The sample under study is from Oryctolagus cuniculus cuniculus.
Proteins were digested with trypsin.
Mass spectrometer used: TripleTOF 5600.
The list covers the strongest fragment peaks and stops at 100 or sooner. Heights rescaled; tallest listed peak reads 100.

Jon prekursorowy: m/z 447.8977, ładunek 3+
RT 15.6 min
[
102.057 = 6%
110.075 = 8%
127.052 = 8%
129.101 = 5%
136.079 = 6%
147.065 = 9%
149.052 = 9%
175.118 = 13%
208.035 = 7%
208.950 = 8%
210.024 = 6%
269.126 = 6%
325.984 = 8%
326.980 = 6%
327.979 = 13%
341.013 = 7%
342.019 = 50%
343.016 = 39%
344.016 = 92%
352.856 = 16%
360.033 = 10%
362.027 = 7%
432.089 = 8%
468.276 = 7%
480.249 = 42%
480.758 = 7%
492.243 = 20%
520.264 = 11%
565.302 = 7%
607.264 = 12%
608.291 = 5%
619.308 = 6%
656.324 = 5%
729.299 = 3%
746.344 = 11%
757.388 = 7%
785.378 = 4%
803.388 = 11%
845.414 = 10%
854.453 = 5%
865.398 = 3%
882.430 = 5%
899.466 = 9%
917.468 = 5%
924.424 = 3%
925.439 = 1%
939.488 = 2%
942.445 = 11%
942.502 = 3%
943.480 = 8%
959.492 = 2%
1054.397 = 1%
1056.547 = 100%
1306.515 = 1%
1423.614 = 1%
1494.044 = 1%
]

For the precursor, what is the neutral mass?
M = (m/z − 1.00728) × 3 = 1340.671 Da.

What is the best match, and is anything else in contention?
GDIPPVRDTSER
Match confidence: 0.99
Not ruled out: none

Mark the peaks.
y1 = 175.118; y9^3 = 352.856; b5 = 480.249; y4 = 492.243; y9-NH3^2 = 520.264; y5 = 607.264; y6-NH3 = 746.344; y7-NH3 = 845.414; y8-NH3 = 942.445; y8 = 959.492; y9 = 1056.547